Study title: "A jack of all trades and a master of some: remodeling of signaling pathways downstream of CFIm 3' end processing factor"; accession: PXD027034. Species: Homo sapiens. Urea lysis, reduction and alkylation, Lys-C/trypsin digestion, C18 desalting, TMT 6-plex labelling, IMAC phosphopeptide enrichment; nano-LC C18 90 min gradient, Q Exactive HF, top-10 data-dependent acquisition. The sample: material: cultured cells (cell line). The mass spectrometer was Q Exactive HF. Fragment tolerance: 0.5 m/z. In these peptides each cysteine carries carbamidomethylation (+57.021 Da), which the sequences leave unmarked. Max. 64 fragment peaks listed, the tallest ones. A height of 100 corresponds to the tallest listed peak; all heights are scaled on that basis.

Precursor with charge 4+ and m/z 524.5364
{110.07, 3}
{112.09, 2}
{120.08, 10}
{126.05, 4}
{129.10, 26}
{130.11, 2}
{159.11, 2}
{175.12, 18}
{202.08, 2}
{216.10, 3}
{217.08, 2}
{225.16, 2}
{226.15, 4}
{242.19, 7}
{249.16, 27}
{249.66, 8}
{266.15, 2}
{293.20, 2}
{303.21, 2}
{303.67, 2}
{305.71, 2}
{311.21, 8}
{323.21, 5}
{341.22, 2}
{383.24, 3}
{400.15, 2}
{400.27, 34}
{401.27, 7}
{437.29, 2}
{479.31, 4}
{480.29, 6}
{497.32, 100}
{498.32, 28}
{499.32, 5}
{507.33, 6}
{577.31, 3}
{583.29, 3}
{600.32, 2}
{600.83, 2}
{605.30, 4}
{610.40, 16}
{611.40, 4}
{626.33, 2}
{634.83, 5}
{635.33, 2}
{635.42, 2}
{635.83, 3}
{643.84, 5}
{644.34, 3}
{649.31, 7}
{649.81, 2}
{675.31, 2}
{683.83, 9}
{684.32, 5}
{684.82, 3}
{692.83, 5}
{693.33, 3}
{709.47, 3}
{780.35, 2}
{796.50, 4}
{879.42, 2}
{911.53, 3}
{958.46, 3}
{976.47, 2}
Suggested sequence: no peptide assigned
Observed mass: 2094.116 Da